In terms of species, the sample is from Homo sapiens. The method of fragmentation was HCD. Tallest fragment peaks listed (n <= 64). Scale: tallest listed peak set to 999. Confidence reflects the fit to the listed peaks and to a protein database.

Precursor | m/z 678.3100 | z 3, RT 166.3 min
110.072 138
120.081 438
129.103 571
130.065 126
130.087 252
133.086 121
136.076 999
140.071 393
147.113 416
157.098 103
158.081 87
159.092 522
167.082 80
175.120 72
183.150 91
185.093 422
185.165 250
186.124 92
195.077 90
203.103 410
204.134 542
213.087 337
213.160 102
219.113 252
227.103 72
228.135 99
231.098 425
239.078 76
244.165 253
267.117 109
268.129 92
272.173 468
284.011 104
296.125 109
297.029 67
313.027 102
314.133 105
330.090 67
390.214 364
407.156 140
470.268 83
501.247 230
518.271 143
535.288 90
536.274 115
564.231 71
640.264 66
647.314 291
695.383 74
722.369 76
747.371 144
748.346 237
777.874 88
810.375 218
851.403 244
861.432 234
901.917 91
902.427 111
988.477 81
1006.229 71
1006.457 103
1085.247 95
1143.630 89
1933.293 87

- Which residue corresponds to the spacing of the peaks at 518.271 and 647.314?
  The gap is 129.043, which matches glutamate (E), residue mass 129.043.

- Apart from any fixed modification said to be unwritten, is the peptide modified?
  No, none.

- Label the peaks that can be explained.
    147.113 y1
  204.134 y2
  390.214 y3
  518.271 y4
  647.314 y5
  810.375 y6
  851.403 y13++
  901.917 y14++
  231.098 b2
  129.103 y1-H2O
  130.087 y1-NH3
  186.124 y2-H2O
  501.247 y4-NH3
  777.874 y12-H2O++
  213.087 b2-H2O
  314.133 b3-H2O
  203.103 a2
  136.076 immonium Y
  159.092 immonium W

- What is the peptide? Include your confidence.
  ETTEESLRNYYEQWGK
Reliability: 90%

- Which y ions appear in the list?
  y1, y2, y3, y4, y5, y6, y13 and y14.